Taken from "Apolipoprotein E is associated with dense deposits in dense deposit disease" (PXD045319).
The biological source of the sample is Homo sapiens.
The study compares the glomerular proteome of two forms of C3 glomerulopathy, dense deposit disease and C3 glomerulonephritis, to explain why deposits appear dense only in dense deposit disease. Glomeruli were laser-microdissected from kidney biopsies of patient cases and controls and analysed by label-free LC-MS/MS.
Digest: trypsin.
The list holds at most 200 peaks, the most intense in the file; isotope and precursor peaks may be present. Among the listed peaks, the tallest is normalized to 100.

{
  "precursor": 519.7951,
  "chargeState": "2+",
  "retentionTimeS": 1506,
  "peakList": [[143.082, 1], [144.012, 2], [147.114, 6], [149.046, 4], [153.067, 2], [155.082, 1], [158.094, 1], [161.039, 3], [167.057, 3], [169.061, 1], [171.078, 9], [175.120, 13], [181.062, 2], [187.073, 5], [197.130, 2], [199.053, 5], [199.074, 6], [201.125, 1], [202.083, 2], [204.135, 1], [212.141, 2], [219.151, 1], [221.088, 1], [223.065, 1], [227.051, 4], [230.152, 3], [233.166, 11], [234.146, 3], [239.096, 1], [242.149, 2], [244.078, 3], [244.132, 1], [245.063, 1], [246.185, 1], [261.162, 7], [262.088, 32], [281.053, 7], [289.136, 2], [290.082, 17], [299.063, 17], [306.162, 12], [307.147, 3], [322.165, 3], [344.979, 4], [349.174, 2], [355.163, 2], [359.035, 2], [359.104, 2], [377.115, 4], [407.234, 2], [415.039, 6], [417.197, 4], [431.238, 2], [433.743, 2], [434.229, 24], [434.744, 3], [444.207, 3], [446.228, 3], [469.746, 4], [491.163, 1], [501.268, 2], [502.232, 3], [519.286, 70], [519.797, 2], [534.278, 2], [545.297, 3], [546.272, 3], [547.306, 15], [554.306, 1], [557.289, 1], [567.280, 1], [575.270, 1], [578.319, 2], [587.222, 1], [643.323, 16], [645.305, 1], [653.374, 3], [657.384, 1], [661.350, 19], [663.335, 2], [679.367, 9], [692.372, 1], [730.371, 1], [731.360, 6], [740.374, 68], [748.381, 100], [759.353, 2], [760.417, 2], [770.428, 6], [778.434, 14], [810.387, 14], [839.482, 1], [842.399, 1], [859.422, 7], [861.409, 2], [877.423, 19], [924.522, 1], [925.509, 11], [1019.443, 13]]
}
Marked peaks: 147.114 (y1) | 234.146 (y2) | 349.174 (y3) | 578.319 (y5) | 679.367 (y6) | 778.434 (y7) | 925.509 (y8) | 261.162 (b2) | 661.350 (y6-H2O) | 233.166 (a2) | 519.797 (parent^2)
ID: IFVTTKN[Deamidated]SK - 85%
Molecular formula: C47H79N11O15 | Error: -0.1 ppm | Matched intensity: 12% | Cleavages seen: 7 of 8 | Source protein: Vinculin (VCL, P18206) | Location: 211-219 | Species: Homo sapiens | Order not shown by the fragments: T5-K6